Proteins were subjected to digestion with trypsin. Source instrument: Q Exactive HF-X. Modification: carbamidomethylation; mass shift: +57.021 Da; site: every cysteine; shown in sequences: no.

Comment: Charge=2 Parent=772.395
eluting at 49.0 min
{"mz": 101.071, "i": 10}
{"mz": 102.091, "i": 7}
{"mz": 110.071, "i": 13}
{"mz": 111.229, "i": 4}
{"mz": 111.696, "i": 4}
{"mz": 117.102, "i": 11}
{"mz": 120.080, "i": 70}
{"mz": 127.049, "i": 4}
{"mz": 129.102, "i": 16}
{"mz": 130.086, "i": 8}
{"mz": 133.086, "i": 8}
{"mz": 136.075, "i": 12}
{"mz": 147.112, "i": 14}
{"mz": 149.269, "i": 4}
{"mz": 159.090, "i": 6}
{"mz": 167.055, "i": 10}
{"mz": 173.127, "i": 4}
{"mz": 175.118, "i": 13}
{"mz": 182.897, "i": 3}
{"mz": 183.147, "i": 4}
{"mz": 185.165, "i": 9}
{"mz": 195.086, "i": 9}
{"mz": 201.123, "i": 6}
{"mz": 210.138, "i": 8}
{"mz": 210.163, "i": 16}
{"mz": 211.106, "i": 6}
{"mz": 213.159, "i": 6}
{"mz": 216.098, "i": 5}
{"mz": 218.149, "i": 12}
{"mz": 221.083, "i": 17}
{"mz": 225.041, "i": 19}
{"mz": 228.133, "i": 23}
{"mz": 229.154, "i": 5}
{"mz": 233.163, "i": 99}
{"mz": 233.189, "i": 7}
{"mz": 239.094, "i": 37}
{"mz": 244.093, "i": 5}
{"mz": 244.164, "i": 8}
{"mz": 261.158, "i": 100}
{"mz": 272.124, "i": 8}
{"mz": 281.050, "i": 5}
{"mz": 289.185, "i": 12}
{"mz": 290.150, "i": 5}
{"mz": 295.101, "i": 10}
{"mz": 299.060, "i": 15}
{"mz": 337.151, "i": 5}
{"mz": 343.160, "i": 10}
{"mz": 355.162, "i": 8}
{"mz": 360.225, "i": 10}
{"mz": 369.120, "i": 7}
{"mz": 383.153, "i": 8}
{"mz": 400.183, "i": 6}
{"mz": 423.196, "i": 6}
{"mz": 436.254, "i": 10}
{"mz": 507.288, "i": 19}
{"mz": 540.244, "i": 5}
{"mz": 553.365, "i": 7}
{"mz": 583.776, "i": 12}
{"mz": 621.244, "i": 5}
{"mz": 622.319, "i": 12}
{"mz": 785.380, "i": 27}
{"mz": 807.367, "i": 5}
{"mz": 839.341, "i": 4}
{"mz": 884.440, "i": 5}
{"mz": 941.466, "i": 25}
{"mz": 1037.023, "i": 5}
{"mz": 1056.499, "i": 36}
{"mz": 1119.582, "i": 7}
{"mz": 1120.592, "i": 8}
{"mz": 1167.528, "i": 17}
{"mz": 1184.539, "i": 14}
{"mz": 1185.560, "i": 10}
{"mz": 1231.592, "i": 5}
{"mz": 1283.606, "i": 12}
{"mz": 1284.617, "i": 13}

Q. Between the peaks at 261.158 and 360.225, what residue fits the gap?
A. The two peaks differ by 99.067; this matches valine (V), residue mass 99.068.

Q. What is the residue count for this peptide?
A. Length: 14 residues.

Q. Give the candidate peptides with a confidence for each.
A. FLVQDGVYDAFAAK
P(correct): 99%
Competing matches: none in contention

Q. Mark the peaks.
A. 101.07 Imm-Q | 120.08 Imm-F | 129.10 y1-H2O | 130.09 y1-NH3 | 136.08 Imm-Y | 147.11 y1 | 185.17 internal LV-CO | 201.12 y2-NH3 | 213.16 internal LV | 216.10 internal QD-CO | 218.15 y2 | 228.13 internal VQ | 233.16 a2 | 244.09 internal QD | 261.16 b2 | 272.12 internal DGV | 289.19 y3 | 290.15 internal AFA | 343.16 internal VQD | 360.23 b3 | 436.25 y4 | 507.29 y5 | 583.78 y11-H2O++ | 622.32 y6 | 785.38 y7 | 884.44 y8 | 941.47 y9 | 1056.50 y10 | 1167.53 y11-NH3 | 1184.54 y11 | 1283.61 y12 | 1284.62 y12 13C

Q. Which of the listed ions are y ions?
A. y1, y2, y3, y4, y5, y6, y7, y8, y9, y10, y11 and y12.